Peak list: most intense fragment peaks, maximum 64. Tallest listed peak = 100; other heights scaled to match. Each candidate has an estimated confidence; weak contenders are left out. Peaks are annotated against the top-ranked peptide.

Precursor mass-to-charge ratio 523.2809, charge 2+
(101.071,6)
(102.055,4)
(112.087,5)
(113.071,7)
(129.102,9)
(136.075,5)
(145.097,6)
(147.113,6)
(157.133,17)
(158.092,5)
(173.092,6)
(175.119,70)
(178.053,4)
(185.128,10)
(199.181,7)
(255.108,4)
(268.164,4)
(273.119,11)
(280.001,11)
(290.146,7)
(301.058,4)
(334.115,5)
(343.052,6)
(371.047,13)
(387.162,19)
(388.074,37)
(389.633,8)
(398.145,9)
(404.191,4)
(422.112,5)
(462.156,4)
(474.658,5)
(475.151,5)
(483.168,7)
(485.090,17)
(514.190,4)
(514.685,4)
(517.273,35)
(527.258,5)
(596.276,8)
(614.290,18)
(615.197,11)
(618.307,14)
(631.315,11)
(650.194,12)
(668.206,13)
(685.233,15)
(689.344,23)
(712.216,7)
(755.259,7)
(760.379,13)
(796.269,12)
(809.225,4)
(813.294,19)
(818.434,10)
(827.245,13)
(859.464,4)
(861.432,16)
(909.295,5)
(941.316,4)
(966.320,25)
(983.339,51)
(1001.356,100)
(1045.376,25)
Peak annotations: 147.113 y1, 618.307 y6, 689.344 y7, 760.379 y8, 861.432 y9, 185.128 b2, 129.102 y1-H2O, 268.164 b3-H2O, 157.133 a2, 102.055 imm. E
Best hit: ALTAAGGDIEK
Estimated confidence: 90%
Competing matches: none close
Chemical formula: C44H76N12O17
Calculated mass: 1044.5451 Da
Precursor error: +2.0 ppm
Backbone bonds with an ion: 5 of 10
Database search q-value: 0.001
Order not shown by the fragments: A1-L2, G6-E10

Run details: Digestion: trypsin. Note that fragments of known charge are reported as if singly charged.